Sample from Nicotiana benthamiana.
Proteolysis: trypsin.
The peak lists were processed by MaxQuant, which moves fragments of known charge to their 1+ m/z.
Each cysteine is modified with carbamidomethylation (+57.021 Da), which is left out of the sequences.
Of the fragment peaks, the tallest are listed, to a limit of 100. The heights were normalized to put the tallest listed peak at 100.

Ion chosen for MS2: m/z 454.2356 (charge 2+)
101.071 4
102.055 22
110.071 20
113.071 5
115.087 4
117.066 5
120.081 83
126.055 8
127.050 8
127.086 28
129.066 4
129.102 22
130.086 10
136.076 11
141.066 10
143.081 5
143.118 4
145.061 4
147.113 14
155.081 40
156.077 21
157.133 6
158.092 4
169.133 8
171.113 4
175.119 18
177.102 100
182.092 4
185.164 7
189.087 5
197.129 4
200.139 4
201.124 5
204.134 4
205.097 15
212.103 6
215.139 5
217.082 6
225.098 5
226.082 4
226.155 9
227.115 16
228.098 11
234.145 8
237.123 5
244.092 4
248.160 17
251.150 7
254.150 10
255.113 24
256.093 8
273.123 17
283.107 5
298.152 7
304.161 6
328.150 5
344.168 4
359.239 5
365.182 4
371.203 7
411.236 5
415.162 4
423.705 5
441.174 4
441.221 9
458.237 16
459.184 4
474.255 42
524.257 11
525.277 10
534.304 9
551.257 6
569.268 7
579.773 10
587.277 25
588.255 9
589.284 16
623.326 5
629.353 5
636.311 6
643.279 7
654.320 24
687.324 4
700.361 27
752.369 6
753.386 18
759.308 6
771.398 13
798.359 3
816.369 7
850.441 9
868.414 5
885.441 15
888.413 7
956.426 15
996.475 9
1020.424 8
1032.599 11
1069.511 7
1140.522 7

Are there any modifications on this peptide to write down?
No.

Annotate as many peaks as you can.
102.055,imm E
110.071,imm H
127.086,a2
155.081,b2
156.077,y1
226.155,a3
227.115,y2
254.150,b3
298.152,y3
365.182,b4-H2O
411.236,y4
525.277,y5
636.311,y6-H2O
654.320,y6
753.386,y7
850.441,y8

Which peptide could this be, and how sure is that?
GPVENLAAH, probability 0.99

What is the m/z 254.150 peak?
m/z: 254.150 | Ion: b3 | Description: the first 3 residues (GPV), charge 1+

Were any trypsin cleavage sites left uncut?
None were missed.

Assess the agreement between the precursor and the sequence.
The theoretical m/z is 454.2352, which gives an error of +0.8 ppm.